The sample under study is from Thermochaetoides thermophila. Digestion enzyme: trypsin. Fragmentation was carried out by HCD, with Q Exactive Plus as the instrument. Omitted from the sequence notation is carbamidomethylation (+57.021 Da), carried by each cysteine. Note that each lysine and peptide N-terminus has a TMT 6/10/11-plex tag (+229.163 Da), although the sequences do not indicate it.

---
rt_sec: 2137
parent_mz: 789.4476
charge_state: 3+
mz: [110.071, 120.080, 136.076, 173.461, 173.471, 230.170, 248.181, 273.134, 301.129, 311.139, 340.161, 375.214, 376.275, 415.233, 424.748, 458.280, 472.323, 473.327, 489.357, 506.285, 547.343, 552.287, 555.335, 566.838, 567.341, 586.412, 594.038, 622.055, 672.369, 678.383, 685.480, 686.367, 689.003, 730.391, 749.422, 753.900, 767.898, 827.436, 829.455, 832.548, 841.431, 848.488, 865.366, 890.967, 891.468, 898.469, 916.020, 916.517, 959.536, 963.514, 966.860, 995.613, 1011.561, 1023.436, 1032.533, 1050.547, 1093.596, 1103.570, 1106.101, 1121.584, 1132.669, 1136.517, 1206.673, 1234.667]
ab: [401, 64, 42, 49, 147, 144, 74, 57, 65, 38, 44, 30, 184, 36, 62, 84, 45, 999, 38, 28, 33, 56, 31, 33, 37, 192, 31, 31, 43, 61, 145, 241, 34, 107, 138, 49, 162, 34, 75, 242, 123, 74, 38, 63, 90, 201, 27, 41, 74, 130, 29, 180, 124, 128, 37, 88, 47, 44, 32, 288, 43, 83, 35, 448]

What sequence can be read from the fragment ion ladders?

The precursor has m/z 789.4476 and charge 3+, which gives a neutral mass of 2365.321 Da.

y ions read from the C-terminal end; the starting point is water plus a proton (19.018):
y1 376.275: +357.257 = K(+229.16)
y2 473.327: +97.052 = P
y3 586.412: +113.085 = L/I
y4 685.480: +99.068 = V
y5 832.548: +147.068 = F
y6 995.613: +163.065 = Y
y7 1132.669: +137.056 = H
Last y ion to MH+: 1233.66 = a gap (residues unknown)

The b ions, taken from the N-terminus, build up from a proton (1.007):
b? 547.343: +546.336 = a gap (residues unknown)
b? 678.383: +131.040 = M
b? 749.422: +71.039 = A
b? 848.488: +99.066 = V
b? 963.514: +115.026 = D
b? 1050.547: +87.033 = S
b? 1121.584: +71.037 = A
b? 1234.667: +113.083 = L/I

That gives {546.336}MAVDSALHYFVLPK; these steps do not settle the rest. L is written for L/I.

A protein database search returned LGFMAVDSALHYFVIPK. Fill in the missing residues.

[+229.1629]-LGF accounts for the 546.336 gap (calc. 546.337).
Peptide mass: 2365.327 Da (calculated).

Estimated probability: 0.99
Annotated peaks: y2 473.327, b10 1234.667, immonium H 110.071, b9 1121.584, y5 832.548, b11 2+ 686.367, y3 586.412, y1 376.275, y6 995.613, b12 2+ 767.898, y4 685.480, whole tag 230.170, b5 749.422, b7 963.514, b13 2+ 841.431, b14 2+ isotope 891.468, b8 1050.547, b6 848.488, int HY 301.129, immonium F 120.080, b14 2+ 890.967, b4 678.383, int HY-CO 273.134, a9 1093.596, b9-H2O 1103.570, y7 1132.669, immonium Y 136.076, int YF 311.139, b8-H2O 1032.533, y7 2+ isotope 567.341, a10 1206.673, y7 2+ 566.838, b3 547.343